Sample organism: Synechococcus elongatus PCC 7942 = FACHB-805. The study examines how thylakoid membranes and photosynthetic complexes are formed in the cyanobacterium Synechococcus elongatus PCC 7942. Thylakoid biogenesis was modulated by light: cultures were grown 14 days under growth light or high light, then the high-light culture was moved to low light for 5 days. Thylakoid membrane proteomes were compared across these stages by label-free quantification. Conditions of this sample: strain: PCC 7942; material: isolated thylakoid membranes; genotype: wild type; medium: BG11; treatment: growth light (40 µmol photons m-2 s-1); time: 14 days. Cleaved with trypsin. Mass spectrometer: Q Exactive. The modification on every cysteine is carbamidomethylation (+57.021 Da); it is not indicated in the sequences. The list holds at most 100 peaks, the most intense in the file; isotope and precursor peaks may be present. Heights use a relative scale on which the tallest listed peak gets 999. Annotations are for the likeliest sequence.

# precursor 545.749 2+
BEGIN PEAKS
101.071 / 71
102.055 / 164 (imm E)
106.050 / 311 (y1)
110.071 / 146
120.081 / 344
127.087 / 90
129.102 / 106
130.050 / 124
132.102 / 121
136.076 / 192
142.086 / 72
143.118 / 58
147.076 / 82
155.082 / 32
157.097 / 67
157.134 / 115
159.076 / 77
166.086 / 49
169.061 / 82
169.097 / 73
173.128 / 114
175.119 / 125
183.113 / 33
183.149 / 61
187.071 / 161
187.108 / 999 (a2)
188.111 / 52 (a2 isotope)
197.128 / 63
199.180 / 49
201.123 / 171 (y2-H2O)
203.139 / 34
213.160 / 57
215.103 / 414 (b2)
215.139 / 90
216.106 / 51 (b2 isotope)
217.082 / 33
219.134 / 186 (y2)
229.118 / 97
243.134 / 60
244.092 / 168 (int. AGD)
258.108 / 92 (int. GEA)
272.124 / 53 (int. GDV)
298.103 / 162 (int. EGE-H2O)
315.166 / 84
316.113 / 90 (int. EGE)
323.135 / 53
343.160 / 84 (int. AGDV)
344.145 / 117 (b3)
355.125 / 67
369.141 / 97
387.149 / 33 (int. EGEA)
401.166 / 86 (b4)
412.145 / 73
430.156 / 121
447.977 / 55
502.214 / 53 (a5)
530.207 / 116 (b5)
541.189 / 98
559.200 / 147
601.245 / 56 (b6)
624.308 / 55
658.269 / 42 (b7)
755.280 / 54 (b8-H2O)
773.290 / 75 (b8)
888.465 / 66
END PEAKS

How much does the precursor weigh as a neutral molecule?
Evaluating 2 × (m/z − 1.00728) gives 1089.483 Da.

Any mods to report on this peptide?
No, none.

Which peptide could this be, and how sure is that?
1. DVEGEAGDVLS (confidence 99%)

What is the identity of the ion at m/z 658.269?
That's b7 at m/z 658.269, in other words the first 7 residues (DVEGEAG), charge 1+.

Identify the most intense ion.
m/z 187.108 = a2; the first 2 residues (DV), charge 1+, minus CO.

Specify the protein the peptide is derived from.
ATP-dependent zinc metalloprotease FtsH (ftsH, Q31NM5), residues 74 to 84; number of other genes with the same peptide: 1.